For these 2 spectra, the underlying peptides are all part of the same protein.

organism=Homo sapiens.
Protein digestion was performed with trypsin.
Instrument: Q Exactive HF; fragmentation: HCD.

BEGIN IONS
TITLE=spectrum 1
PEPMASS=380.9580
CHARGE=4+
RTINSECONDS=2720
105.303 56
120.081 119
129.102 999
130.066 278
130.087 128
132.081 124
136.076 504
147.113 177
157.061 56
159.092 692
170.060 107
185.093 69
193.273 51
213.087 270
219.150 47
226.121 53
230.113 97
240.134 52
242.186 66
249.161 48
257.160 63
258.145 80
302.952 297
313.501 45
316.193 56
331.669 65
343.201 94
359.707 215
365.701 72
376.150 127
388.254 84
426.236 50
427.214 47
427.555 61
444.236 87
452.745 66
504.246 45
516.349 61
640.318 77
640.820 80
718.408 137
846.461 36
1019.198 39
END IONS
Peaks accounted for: y1 (147.113), y3 (388.254), y4 (516.349), y5^2 (316.193), y6 (718.408), y6^2 (359.707), y7^2 (452.745), y10^2 (640.318), y10^3 (427.214), b2 (242.186), y1-H2O (129.102), y1-NH3 (130.087), y2-H2O (257.160), y2-NH3 (258.145), y7-NH3^2 (444.236), internal PD-CO (185.093), internal PD (213.087), internal PDY (376.150), internal KPDY (504.246), Y immonium (136.076), W immonium (159.092), y10^2+i (640.820)
Candidate peptides:
1. LKPDYWSDKLQK 0.99

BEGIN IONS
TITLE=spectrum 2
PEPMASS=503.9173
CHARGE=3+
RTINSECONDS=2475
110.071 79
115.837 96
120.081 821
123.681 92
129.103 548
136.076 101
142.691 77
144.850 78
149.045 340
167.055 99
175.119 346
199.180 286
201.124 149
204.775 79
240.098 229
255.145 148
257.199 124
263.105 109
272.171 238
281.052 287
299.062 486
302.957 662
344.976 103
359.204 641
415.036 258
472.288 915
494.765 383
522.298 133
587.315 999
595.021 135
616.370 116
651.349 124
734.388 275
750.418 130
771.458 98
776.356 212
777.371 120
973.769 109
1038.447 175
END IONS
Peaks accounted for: y1 (175.119), y2 (272.171), y3 (359.204), y4 (472.288), y5 (587.315), y6 (734.388), b2 (257.199), b2^2 (129.103), b7 (776.356), b9 (1038.447), y2-NH3 (255.145), internal IS (201.124), internal FD (263.105), F immonium (120.081)
Candidate peptides:
1. KKMGSDEFDISPR 0.99

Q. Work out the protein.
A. MAX gene-associated protein (MGA, Q8IWI9).